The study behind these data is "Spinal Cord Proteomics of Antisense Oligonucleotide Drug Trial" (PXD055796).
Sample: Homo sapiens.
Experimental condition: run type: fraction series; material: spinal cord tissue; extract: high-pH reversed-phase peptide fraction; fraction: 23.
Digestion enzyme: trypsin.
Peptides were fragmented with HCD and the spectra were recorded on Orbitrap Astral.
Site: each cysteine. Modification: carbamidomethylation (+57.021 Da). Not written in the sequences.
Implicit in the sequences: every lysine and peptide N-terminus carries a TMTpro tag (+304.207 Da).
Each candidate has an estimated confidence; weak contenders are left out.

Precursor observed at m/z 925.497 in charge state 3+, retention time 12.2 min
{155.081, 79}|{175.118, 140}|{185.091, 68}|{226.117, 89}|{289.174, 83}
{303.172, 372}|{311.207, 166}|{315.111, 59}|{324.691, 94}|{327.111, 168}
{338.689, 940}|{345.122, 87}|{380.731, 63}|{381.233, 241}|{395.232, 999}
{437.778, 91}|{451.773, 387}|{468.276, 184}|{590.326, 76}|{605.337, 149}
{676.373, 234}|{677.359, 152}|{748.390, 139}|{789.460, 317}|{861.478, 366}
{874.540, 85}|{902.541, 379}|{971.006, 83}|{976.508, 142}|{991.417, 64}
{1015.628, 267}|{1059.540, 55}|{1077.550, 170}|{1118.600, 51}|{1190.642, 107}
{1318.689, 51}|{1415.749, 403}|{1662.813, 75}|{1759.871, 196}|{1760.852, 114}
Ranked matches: {"YHALLIPSCPGALTDLASSGSLAR": "99%"}
PTMs: only the fixed ones; Theoretical neutral mass: 2773.4757 Da; Share of listed intensity explained: 86%; Backbone bonds with an ion: 17 of 23; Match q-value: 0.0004; Protein match: Glutamine amidotransferase-like class 1 domain-containing protein 1 (GATD1, Q8NB37); Residues: 86-109; Measured neutral mass: 2773.469 Da; Stretches of unproven order: S8-C9, G11-A12, S19-A23
Fragment assignments: {"155.081": "internal-PG", "175.118": "y_1", "185.091": "internal-PS", "226.117": "internal-PGA", "303.172": "b_2++", "315.111": "internal-CPG", "327.111": "internal-PSC-H2O", "338.689": "b_3++", "345.122": "internal-PSC", "395.232": "b_4++", "451.773": "b_5++", "468.276": "b_1", "590.326": "y_6", "605.337": "b_2", "676.373": "b_3", "677.359": "y_7", "748.390": "y_8", "789.460": "b_4", "861.478": "y_9", "902.541": "b_5", "976.508": "y_10", "1015.628": "b_6", "1059.540": "y_11-H2O", "1077.550": "y_11", "1190.642": "y_12", "1318.689": "y_14", "1415.749": "y_15", "1662.813": "y_17", "1759.871": "y_18"}